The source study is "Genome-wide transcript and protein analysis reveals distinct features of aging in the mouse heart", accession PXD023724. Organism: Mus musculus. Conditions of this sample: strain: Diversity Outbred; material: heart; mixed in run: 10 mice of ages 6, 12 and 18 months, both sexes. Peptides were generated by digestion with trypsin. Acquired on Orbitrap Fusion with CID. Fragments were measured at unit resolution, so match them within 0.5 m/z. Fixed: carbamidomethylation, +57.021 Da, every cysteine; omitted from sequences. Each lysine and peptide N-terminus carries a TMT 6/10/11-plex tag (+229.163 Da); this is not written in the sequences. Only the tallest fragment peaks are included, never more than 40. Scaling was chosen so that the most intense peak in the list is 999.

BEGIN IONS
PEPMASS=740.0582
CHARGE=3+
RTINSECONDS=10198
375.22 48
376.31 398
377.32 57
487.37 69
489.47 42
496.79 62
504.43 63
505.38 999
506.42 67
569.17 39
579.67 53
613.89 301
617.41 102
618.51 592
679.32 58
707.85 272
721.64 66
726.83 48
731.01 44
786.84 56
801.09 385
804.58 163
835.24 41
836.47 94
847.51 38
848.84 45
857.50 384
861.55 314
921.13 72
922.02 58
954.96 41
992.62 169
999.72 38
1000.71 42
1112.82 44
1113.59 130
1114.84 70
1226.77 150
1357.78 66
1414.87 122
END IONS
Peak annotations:
376.31: y(1) +K
505.38: y(2) +E
618.51: y(3) +L
804.58: y(4) +W
861.55: y(5) +G
992.62: y(6) +M
496.79: y(6)(2+)
836.47: b(6)
999.72: b(7) +Y
1113.59: b(8) +N
1226.77: b(9) +I
613.89: b(9)(2+)
1357.78: b(10) +M
679.32: b(10)(2+)
1414.87: b(11) +G
707.85: b(11)(2+)
801.09: b(12)(2+) +W
857.50: b(13)(2+) +L
487.37: y(2)-H2O
377.32: y(1) 13C
506.42: y(2) 13C
Candidate sequences:
#1 YAGTVDYNIMGWLEK, firm
Precursor mass error: -0.8 ppm
Bonds covered: 9 of 14
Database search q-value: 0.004
Protein: Myosin-6 (Myh6, Q02566)
Taxon: Mus musculus
Specificity: one end was not made by the enzyme